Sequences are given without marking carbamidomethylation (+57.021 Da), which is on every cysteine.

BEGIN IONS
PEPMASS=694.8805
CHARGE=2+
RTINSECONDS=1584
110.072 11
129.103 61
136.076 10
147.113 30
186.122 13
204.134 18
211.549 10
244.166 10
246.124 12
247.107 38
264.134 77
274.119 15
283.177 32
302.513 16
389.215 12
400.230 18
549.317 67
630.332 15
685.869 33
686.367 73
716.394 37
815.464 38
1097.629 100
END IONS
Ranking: {"QYPGKVEVVNAGK": "99%"}
Modified residues: none; Chemical formula: C62H101N17O19; Intensity explained: 83%; Bond coverage: 6 of 12; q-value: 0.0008; Source protein: Zinc carboxypeptidase A 1 (100123215, A0A7M7IRB7); Location: 130-142; Protein's organism: Nasonia vitripennis; Precursor neutral mass: 1387.746 Da; Order taken from the database: Q1-Y2, P3-K5, E7-V9, N10-A11
Peak labels:
m/z 129.103: y(1)-H2O
m/z 136.076: Y immonium
m/z 147.113: y(1)
m/z 186.122: y(2)-H2O
m/z 204.134: y(2)
m/z 264.134: a(2)
m/z 274.119: b(2)-H2O
m/z 283.177: internal-PGK
m/z 389.215: y(4)
m/z 549.317: y(11) 2+
m/z 685.869: precursor-H2O 2+
m/z 686.367: precursor-NH3 2+
m/z 716.394: y(7)
m/z 815.464: y(8)
m/z 1097.629: y(11)

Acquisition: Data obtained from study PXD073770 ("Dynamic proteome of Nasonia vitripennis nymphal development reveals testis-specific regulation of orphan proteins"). Species sampled: Nasonia vitripennis. Protease: trypsin. Instrument for these spectra: Q Exactive HF.